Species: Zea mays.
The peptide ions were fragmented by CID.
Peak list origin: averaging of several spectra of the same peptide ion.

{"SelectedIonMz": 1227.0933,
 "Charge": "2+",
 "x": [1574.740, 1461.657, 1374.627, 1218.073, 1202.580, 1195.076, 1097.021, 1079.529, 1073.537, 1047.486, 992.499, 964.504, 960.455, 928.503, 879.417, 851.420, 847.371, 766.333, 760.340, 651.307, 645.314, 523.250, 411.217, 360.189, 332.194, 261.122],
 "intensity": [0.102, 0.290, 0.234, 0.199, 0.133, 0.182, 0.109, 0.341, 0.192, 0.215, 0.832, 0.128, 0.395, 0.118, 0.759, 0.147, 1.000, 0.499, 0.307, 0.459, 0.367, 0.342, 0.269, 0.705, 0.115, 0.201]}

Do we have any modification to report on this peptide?
Yes. Modification list: oxidation on M1.

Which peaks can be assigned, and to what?
411.217	y3
645.314	y5
760.340	y6
847.371	y7
960.455	y8
1073.537	y9
1202.580	y10
1374.627	y12
1461.657	y13
1574.740	y14
1047.486	y18(2+)
1097.021	y19(2+)
261.122	b2
360.189	b3
523.250	b4
651.307	b5
766.333	b6
879.417	b7
992.499	b8
1079.529	b9
928.503	b8-CH4SO
332.194	a3
851.420	a7
964.504	a8
1195.076	p-CH4SO(2+)
1218.073	p-H2O(2+)

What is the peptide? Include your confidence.
1. M[+15.9949]LVYQDLLSGDELLSDSFTYK	very high